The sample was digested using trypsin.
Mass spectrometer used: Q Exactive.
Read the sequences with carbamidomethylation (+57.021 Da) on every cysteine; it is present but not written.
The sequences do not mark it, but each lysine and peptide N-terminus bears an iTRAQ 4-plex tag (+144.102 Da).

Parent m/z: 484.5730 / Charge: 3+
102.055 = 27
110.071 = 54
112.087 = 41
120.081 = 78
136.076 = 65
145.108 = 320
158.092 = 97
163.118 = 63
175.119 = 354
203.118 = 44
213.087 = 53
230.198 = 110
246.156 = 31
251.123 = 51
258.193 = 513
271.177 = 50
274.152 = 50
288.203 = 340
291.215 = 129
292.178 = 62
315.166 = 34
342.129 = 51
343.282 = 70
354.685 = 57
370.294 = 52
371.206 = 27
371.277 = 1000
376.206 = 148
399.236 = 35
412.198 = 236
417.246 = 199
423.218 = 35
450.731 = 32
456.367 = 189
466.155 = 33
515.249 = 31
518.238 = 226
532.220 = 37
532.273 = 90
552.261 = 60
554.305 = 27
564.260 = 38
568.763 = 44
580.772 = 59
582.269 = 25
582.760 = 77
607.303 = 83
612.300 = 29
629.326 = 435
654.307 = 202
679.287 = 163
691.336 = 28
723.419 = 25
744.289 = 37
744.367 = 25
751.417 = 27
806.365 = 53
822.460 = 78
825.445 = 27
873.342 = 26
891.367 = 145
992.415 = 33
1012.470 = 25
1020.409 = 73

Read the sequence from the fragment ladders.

A neutral mass of 1450.697 Da follows from the precursor at m/z 484.5730 with charge 3+.

For the y series, read from the C-terminus and start from water plus a proton (19.018):
y1 175.119: +156.101 = R
y2 288.203: +113.084 = L/I
y3 417.246: +129.043 = E
y4 532.273: +115.027 = D
y5 629.326: +97.053 = P
Last y ion to whole peptide (MH+): 822.38 = an unread stretch

Stepping through the b ions from the N-terminus, beginning from a proton (1.007):
b1 292.178: +291.171 = F with the terminal +144.10
b2 423.218: +131.040 = M
b3 552.261: +129.043 = E

The complement of y 629.326 lies 271.12 from b 552.261: maybe D + R; order not shown

Combined: FME[271.12]PDELR. These steps give only the mass of each gap. I and L are not distinguished.

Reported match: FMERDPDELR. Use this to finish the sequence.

271.12 Da is RD, whose residues add up to 271.128.
The whole peptide comes to 1450.700 Da, against 1450.697 measured.

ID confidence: 0.99
Labelled peaks: E immonium at 102.06 | R-NH3 immonium at 112.09 | F immonium at 120.08 | intact tag at 145.11 | y(1)-NH3 at 158.09 | y(1) at 175.12 | y(2)-NH3 at 271.18 | y(2) at 288.20 | b(1) at 292.18 | y(5)++ at 315.17 | internal-PDE at 342.13 | b(4)++ at 354.69 | y(3)-H2O at 399.24 | b(5)++ at 412.20 | y(3) at 417.25 | b(2) at 423.22 | y(7)++ at 450.73 | y(8)++ at 515.25 | b(7)++ at 518.24 | internal-MERD at 532.22 | y(4) at 532.27 | b(3) at 552.26 | y(9)++ at 580.77 | b(8)++ at 582.76 | y(5)-NH3 at 612.30 | y(5) at 629.33 | b(4)-NH3 at 691.34 | b(5)-NH3 at 806.37 | y(8)-NH3 at 1012.47